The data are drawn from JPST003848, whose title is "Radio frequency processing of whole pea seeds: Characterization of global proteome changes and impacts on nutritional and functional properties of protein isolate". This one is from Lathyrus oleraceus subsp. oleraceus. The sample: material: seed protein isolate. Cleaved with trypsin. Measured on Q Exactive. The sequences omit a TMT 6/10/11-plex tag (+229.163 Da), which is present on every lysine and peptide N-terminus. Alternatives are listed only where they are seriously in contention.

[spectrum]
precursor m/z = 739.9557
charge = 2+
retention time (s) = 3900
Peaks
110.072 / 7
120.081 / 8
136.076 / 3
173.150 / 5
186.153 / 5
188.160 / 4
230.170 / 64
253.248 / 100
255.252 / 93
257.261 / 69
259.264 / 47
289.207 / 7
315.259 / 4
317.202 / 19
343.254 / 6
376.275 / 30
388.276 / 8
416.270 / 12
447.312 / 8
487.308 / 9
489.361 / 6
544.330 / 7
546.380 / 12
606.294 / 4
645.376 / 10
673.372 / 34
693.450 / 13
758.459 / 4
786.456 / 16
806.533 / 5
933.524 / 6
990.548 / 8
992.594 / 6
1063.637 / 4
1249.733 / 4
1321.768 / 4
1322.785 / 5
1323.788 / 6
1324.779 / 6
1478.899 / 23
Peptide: SVAGEIFGLK
Est. probability: 99%
Also possible: n/a
Modified residues: only the fixed ones
Formula: C63[13C]8H117N13[15N]2O18
Matched intensity: 45%
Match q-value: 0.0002
Taxon: Pisum sativum
Measured neutral mass: 1477.897 Da
Peak assignments: imm(F) at 120.081; tag ion at 230.170; a1+ at 289.207; b1+ at 317.202; y1+ at 376.275; a2+ at 388.276; b2+ at 416.270; b3+ at 487.308; y2+ at 489.361; b4+ at 544.330; y3+ at 546.380; a5+ at 645.376; b5+ at 673.372; y4+ at 693.450; a6+ at 758.459; b6+ at 786.456; y5+ at 806.533; b7+ at 933.524; b8+ at 990.548; y7+ at 992.594; y8+ at 1063.637; parent+ at 1478.899